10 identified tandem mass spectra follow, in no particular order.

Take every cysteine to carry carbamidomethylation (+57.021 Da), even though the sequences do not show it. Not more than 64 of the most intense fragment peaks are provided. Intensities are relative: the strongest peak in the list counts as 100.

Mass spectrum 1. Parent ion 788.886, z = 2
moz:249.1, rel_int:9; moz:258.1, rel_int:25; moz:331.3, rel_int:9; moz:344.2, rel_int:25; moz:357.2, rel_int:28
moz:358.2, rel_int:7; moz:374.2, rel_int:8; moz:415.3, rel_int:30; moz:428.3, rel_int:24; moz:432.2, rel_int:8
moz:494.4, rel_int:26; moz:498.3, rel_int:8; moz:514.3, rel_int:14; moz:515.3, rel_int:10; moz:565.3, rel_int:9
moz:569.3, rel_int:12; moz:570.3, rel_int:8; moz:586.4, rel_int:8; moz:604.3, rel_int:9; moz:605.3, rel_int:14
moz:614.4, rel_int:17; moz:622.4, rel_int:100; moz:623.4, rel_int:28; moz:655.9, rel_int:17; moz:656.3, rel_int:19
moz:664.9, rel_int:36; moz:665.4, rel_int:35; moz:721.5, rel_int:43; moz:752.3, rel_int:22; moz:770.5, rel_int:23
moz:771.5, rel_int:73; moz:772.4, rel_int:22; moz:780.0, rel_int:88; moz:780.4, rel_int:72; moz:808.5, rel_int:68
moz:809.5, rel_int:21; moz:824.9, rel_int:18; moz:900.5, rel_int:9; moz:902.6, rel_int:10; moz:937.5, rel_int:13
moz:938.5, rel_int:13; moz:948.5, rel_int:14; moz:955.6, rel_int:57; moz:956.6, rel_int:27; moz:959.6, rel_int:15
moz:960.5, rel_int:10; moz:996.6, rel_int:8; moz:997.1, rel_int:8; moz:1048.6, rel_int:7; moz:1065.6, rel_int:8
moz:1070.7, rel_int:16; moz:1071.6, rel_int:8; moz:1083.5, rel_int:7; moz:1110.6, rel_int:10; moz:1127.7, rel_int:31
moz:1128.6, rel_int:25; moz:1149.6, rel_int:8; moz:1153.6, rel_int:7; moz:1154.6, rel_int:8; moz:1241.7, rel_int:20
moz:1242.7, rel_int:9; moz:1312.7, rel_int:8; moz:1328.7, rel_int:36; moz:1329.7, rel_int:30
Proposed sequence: TFSNGDFSVGAYLAK, very strong, 99%
Mods: none; Calculated monoisotopic mass: 1575.7569 Da; Explained intensity: 55%
Matched peaks:
249.1 → b2
331.3 → y3
432.2 → b4-18
494.4 → y4
565.3 → y5
604.3 → b6-18
605.3 → b6-17
622.4 → y6
623.4 → y6 isotope
664.9 → y13^2
721.5 → y7
752.3 → b7-17
780.0 → p-18^2
808.5 → y8
809.5 → y8 isotope
937.5 → b9-18
955.6 → y9
956.6 → y9 isotope
1065.6 → b11-18
1070.7 → y10
1071.6 → y10 isotope
1083.5 → b11
1110.6 → y11-17
1127.7 → y11
1128.6 → y11 isotope
1241.7 → y12
1242.7 → y12 isotope
1328.7 → y13
1329.7 → y13 isotope

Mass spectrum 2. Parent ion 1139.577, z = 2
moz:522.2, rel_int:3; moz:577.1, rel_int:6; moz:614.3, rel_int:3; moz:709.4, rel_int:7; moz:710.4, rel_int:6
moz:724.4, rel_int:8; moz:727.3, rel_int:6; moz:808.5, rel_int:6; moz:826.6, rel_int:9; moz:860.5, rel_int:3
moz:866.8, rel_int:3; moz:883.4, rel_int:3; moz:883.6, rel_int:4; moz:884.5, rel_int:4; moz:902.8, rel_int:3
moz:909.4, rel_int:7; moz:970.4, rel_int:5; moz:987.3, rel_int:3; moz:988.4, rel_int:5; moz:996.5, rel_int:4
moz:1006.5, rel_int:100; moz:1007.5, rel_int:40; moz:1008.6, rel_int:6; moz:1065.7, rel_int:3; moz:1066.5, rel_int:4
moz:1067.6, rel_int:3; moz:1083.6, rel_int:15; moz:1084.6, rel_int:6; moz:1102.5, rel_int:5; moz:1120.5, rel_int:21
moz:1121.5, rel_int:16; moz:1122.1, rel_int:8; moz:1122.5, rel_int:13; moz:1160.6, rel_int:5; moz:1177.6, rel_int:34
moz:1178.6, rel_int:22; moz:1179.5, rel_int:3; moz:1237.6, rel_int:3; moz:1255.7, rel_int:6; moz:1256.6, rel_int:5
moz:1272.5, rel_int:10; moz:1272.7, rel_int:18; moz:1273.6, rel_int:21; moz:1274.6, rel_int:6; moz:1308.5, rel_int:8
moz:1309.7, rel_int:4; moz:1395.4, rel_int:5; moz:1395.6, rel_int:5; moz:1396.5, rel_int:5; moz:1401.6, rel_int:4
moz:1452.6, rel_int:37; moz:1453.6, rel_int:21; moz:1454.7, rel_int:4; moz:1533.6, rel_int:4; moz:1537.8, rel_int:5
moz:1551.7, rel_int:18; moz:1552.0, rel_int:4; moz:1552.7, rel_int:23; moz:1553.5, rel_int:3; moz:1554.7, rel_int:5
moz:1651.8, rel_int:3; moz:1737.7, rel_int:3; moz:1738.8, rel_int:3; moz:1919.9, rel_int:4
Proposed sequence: IINVTSVVGSMGNPGQSNYAAAK, strong, 90%
Mods: none; Calculated monoisotopic mass: 2277.1423 Da; Explained intensity: 72%
Matched peaks:
709.4 → b7-18
724.4 → y7
727.3 → b7
808.5 → b8-18
826.6 → b8
883.6 → b9
909.4 → y9
970.4 → b10
988.4 → y10-18
1006.5 → y10
1007.5 → y10 isotope
1083.6 → b11-18
1102.5 → y11-18
1120.5 → y11
1121.5 → y11 isotope
1160.6 → y12-17
1177.6 → y12
1178.6 → y12 isotope
1255.7 → b13-17
1256.6 → b13-17 isotope
1272.7 → b13
1308.5 → y13
1309.7 → y13 isotope
1395.6 → y14
1396.5 → y14 isotope
1452.6 → y15
1453.6 → y15 isotope
1533.6 → y16-18
1537.8 → b16-17
1551.7 → y16
1554.7 → b16
1919.9 → y20-18

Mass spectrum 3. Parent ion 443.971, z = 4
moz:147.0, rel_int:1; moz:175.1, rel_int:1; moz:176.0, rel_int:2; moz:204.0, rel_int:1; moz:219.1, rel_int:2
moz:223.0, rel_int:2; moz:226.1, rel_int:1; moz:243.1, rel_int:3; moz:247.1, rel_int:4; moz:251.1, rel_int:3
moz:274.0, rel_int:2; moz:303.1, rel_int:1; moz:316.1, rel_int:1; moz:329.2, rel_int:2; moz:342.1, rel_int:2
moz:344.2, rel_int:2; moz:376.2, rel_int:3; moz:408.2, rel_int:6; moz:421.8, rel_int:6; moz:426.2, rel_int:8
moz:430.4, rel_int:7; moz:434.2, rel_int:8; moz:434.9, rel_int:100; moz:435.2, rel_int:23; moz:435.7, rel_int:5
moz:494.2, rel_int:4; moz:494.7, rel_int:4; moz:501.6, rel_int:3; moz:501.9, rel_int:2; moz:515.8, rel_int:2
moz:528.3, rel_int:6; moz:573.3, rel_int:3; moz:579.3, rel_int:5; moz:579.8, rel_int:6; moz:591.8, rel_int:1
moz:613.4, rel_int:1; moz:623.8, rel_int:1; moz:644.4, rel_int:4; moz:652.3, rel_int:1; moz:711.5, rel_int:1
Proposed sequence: EDVFVHHSAIEGTGFK, strong, 90%
Mods: none; Calculated monoisotopic mass: 1771.8529 Da; Explained intensity: 14%
Matched peaks:
376.2 → y7^2
434.2 → y4-18
435.2 → y4-17

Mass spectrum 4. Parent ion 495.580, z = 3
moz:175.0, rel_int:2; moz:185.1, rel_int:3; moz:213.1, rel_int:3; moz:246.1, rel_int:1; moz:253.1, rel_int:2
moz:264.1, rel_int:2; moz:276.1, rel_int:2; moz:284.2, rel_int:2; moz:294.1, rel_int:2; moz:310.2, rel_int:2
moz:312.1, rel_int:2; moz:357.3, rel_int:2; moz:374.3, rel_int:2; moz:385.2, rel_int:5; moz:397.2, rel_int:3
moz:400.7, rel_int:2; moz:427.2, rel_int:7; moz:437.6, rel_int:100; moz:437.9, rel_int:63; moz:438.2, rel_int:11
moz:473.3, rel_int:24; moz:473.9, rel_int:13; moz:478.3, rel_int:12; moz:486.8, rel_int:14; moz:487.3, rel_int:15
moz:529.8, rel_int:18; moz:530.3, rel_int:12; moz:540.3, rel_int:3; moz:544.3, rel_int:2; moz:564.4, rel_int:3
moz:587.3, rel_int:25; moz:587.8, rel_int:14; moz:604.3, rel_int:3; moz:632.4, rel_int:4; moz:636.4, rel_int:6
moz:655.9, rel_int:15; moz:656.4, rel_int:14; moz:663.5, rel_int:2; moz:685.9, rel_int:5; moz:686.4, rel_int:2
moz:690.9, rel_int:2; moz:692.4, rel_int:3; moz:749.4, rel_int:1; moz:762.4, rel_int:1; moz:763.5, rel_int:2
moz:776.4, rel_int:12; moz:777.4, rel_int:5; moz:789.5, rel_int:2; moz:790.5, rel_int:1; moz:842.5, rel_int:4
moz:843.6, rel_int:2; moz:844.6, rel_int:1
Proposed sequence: SSHDLPRPDYAAR, very strong, 99%
Mods: none; Calculated monoisotopic mass: 1483.7168 Da; Explained intensity: 43%
Matched peaks:
294.1 → b3-18
397.2 → b7^2
427.2 → b4
437.6 → y11^3 or b12^3
473.3 → y8^2
529.8 → y9^2
540.3 → b5
587.3 → y10^2
655.9 → y11^2 or b12^2
692.4 → y6

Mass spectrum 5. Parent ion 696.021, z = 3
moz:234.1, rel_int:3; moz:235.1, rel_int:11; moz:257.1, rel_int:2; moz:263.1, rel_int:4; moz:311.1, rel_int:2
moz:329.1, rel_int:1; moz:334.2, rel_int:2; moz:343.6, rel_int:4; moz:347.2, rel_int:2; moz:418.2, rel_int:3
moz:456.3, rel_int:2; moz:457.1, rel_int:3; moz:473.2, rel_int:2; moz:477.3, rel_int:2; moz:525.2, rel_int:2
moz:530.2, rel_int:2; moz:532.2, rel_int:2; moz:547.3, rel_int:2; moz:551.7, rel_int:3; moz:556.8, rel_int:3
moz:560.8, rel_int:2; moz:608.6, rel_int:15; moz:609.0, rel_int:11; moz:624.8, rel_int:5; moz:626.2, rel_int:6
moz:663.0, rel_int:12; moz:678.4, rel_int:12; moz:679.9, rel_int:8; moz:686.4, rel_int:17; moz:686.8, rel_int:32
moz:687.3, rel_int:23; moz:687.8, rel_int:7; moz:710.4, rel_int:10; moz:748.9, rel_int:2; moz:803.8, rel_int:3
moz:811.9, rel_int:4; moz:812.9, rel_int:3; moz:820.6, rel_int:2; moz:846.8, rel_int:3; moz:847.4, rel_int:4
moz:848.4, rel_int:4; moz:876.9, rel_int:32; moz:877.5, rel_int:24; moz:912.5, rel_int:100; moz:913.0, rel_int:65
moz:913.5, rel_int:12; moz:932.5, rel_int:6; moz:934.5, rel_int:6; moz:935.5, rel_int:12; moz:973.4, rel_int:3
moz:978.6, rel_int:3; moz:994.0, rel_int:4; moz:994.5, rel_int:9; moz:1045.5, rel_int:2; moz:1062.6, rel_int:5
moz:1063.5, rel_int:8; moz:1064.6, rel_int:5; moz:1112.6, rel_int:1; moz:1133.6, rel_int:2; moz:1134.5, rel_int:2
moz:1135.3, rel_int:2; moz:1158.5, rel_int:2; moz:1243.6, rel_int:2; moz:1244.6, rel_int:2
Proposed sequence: VYAGAEHPHSAQQPRPLDI, very strong, 99%
Mods: none; Calculated monoisotopic mass: 2085.0392 Da; Explained intensity: 39%
Matched peaks:
235.1 → a2
263.1 → b2
334.2 → b3
457.1 → y4
525.2 → b10^2
551.7 → b11-18^2
560.8 → b11^2
609.0 → y17^3
624.8 → b12^2
663.0 → y18^3
710.4 → y6
820.6 → y7-18
848.4 → y15^2
876.9 → y16^2
912.5 → y17^2
994.5 → y18^2
1243.6 → y11-18
1244.6 → y11-18 isotope

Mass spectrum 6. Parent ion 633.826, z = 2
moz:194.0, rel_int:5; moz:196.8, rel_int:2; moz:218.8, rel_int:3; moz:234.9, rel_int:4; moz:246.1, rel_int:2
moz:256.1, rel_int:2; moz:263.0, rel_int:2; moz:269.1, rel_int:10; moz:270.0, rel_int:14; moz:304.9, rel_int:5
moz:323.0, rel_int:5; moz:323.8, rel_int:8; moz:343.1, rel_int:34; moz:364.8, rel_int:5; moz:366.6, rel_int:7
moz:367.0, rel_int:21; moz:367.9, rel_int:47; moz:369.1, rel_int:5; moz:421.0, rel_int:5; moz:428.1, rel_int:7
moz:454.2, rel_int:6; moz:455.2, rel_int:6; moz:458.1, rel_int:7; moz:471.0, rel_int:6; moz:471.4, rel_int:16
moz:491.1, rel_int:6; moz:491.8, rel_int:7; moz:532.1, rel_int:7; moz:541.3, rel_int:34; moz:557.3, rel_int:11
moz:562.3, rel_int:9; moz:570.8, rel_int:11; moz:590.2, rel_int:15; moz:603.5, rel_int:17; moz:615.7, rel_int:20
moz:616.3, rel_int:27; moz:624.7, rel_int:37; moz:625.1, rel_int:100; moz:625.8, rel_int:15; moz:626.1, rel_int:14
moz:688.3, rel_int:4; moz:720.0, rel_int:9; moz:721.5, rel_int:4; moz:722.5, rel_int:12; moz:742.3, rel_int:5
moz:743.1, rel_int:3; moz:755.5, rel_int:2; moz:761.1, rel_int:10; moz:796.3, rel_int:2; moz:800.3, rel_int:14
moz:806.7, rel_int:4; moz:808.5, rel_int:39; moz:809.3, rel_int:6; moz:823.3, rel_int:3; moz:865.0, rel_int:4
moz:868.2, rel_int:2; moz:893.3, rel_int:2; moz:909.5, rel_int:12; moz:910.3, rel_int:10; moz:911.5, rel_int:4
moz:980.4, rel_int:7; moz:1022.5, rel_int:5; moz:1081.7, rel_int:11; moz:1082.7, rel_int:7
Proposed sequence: GQTATSSYKPAR, very strong, 99%
Mods: none; Calculated monoisotopic mass: 1265.6364 Da; Explained intensity: 43%
Matched peaks:
246.1 → y2
269.1 → b3-18
270.0 → b3-17
343.1 → y3
455.2 → y8^2
471.4 → y4
541.3 → y10^2
616.3 → b7-17
625.1 → p-18^2
721.5 → y6
796.3 → b8
808.5 → y7
809.3 → y7 isotope
909.5 → y8
1081.7 → y10
1082.7 → y10 isotope

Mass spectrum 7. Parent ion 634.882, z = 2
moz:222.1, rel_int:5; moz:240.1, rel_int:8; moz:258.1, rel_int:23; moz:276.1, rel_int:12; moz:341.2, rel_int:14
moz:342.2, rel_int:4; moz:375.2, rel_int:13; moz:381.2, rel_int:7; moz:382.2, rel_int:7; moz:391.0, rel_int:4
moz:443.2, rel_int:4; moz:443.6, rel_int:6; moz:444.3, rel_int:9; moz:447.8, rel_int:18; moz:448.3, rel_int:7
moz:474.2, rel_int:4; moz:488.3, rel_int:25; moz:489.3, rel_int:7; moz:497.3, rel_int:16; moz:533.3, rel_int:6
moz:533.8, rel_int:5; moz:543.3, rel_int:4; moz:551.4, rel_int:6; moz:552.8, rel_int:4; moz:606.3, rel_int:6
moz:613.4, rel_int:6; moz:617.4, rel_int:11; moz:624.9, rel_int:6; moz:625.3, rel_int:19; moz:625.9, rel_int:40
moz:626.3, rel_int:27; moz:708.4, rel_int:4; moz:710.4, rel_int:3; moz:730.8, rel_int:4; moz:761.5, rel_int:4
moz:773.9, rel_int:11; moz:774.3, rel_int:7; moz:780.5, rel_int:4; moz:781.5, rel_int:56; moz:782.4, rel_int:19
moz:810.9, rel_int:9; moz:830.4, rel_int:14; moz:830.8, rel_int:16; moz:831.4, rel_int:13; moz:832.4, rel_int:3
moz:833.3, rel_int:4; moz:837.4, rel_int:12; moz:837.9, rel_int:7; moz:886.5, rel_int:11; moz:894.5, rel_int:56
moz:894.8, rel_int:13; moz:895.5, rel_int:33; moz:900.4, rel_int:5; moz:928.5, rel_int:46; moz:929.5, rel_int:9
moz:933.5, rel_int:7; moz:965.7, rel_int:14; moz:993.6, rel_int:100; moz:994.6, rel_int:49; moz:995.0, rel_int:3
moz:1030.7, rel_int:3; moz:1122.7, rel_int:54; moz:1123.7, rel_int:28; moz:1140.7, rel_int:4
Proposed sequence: ALRPLTELVEK, very strong, 99%
Mods: none; Calculated monoisotopic mass: 1267.7500 Da; Explained intensity: 64%
Matched peaks:
258.1 → y2-18
276.1 → y2
341.2 → b3
375.2 → y3
447.8 → b8^2
488.3 → y4
489.3 → y4 isotope
497.3 → b9^2
533.3 → b5-18
551.4 → b5
617.4 → y5
625.9 → p-18^2
781.5 → b7
782.4 → b7 isotope
894.5 → b8
928.5 → y8
929.5 → y8 isotope
993.6 → b9
994.6 → b9 isotope
1122.7 → b10
1123.7 → b10 isotope

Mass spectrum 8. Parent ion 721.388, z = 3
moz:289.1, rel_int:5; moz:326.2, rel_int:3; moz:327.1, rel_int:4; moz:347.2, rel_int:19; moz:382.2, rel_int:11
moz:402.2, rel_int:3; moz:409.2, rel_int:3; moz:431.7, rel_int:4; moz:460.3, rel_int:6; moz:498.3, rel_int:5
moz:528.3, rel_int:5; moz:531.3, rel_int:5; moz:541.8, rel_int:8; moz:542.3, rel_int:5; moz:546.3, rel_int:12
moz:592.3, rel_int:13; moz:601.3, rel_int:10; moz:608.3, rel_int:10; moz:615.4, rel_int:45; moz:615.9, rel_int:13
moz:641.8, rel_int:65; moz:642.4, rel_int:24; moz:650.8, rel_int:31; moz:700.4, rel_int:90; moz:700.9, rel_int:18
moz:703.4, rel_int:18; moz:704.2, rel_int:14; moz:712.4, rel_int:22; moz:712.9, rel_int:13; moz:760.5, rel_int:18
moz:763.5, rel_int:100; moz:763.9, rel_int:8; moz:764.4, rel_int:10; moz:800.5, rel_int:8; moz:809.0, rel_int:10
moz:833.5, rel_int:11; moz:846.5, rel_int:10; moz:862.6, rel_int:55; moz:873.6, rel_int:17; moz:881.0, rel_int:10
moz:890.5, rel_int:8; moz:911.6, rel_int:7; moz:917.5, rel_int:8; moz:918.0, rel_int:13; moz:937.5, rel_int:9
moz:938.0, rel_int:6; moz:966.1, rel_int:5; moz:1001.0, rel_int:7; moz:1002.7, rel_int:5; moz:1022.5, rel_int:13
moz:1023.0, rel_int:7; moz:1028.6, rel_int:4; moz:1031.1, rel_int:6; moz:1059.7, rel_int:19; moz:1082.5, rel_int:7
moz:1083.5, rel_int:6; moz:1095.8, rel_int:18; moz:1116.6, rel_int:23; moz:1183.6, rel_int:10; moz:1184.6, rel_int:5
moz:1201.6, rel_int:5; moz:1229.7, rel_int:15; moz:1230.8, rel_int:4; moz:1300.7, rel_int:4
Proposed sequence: EVFGIDATPIASVVPTYLGGR, strong, 90%
Mods: none; Calculated monoisotopic mass: 2161.1419 Da; Explained intensity: 49%
Matched peaks:
289.1 → y3
382.2 → y7^2
402.2 → y4
431.7 → y8^2
528.3 → b5-18
546.3 → b5
592.3 → b12-18^2
601.3 → b12^2
641.8 → b13-18^2
650.8 → b13^2
700.4 → b14^2
763.5 → y7
809.0 → y16^2
833.5 → b8
862.6 → y8
881.0 → b17^2
937.5 → b18^2
966.1 → b19^2
1183.6 → b12-18
1184.6 → b12-18 isotope
1201.6 → b12
1300.7 → b13

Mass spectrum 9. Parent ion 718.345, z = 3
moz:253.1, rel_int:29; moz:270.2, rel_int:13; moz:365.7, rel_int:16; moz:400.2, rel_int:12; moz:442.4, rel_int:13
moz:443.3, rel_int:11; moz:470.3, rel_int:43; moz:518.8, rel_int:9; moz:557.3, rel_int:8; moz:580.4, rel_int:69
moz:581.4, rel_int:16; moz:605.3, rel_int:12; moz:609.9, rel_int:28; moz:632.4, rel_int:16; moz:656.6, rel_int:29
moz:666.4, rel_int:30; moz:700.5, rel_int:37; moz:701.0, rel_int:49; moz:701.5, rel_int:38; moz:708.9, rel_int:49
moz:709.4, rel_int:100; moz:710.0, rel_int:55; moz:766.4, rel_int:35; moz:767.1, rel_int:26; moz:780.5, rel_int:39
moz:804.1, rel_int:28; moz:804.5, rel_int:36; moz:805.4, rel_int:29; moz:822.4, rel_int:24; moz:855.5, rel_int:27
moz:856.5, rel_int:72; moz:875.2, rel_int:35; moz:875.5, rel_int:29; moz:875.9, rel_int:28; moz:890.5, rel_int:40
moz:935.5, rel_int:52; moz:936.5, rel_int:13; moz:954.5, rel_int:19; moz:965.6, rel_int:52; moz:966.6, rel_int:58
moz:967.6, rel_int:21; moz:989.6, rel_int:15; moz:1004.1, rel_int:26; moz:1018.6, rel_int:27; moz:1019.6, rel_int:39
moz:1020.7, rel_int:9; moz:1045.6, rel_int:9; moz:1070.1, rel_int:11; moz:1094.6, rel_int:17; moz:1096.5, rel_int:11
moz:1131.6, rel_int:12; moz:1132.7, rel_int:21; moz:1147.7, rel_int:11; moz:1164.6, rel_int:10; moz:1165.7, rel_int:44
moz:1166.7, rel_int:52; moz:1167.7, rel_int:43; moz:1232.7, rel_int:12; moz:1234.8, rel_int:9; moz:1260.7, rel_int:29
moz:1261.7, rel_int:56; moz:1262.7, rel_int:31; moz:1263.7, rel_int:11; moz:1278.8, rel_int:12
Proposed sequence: VENGQMYITQVNDQGETVK, strong, 90%
Mods: none; Calculated monoisotopic mass: 2152.0106 Da; Explained intensity: 16%
Matched peaks:
400.2 → b4
518.8 → b9^2
609.9 → y11^2
632.4 → b11^2
666.4 → y12^2
822.4 → b7
890.5 → y8
935.5 → b8
936.5 → b8 isotope
989.6 → y9
1004.1 → b18^2
1018.6 → y18-18^2 or b9-18
1164.6 → b10

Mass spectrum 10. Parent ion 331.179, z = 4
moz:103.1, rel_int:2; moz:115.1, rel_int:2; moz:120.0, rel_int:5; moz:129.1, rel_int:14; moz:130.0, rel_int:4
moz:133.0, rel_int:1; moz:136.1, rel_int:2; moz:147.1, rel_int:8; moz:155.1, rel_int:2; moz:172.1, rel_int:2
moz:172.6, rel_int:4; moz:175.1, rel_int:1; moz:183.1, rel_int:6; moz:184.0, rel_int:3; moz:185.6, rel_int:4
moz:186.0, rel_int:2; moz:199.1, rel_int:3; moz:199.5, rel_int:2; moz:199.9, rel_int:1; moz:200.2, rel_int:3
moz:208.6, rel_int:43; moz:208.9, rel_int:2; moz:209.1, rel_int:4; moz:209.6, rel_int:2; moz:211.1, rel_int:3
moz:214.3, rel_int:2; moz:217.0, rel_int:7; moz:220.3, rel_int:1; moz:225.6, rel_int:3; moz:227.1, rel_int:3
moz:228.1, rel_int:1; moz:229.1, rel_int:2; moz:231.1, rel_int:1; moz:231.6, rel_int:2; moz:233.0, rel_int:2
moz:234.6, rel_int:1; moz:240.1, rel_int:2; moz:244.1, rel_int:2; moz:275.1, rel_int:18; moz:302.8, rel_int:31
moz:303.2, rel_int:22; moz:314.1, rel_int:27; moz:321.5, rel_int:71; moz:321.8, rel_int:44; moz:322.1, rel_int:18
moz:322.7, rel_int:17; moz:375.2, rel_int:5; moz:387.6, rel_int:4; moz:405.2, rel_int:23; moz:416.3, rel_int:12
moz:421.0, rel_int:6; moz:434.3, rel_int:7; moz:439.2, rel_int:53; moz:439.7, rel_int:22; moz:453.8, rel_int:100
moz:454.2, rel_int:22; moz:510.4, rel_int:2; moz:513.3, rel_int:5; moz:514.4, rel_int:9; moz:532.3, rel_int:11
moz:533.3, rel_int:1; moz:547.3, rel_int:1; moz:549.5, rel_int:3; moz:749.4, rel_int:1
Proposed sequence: AKTDPMEVFRK, very strong, 99%
Mods: none; Calculated monoisotopic mass: 1320.6860 Da; Explained intensity: 49%
Matched peaks:
120.0 → F immonium
129.1 → y1-18
147.1 → y1
183.1 → b2-17
200.2 → b2
208.6 → b4^2
225.6 → y3^2
275.1 → y4^2
302.8 → y7^3
303.2 → y2
314.1 → b6-17^2 or b6-18^2
405.2 → y6^2
416.3 → b4
453.8 → y7^2
510.4 → b9^2
513.3 → b5
532.3 → y4-17
533.3 → y4-17 isotope
549.5 → y4

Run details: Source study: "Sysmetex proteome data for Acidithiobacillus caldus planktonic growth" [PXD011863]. This one is from Acidithiobacillus caldus. Part of a biomining project studying planktonic and mineral-attached (biofilm) cells of acidophilic bacteria during chalcopyrite bioleaching, alone or in combinations and inoculation orders. This dataset holds proteomes of planktonic Acidithiobacillus caldus cells. Digestion protease: trypsin. Instrument of acquisition: LTQ Orbitrap Elite. Fragment tolerance: 0.5 m/z.